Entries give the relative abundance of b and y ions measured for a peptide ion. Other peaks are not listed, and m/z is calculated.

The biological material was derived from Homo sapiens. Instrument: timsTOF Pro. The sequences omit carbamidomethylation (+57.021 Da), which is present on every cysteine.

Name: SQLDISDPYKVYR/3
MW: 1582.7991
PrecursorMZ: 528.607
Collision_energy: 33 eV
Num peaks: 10
338.18 35 y2
413.23 50 y6++
437.25 23 y3
470.75 40 y7++
565.35 50 y4
628.32 38 y10++
728.41 31 y5
825.46 100 y6
940.49 24 y7
1027.52 32 y8

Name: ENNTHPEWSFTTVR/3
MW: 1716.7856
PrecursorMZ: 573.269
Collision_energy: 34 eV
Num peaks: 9
476.28 78 y4
623.35 75 y5
630.31 100 y10++
710.38 75 y6
737.86 58 y12++
794.88 97 y13++
896.46 41 y7
1025.51 44 y8
1122.56 42 y9

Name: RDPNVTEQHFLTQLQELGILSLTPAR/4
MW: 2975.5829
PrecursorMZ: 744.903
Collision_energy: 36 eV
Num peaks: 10
539.26 100 b9++
644.37 51 y6
669.33 18 b11++
719.86 17 b12++
757.46 45 y7
783.89 60 b13++
840.43 72 b14++
927.56 63 y9
968.98 67 b16++
1054.03 81 b18++

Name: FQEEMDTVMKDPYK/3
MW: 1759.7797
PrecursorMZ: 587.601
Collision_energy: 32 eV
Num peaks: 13
405.18 8 b3
407.23 63 y3
522.26 53 y4
534.22 77 b4
650.35 35 y5
665.26 33 b5
678.81 68 y11++
743.33 100 y12++
780.29 88 b6
781.39 29 y6
881.33 32 b7
981.51 65 y8
1096.53 53 y9

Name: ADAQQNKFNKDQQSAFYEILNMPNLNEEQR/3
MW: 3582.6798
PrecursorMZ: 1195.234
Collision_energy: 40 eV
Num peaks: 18
514.23 10 b5
561.26 54 y4
675.31 40 y5
679.33 57 y11++
800.39 16 y13++
902.43 51 y7
911.43 100 b16++
999.49 56 y8
1017.47 8 b9
1057.48 37 b18++
1098.52 49 y18++
1114.02 38 b19++
1130.53 45 y9
1170.57 43 b20++
1244.57 45 y10
1293.11 79 b22++
1357.65 37 y11
1455.20 7 b25++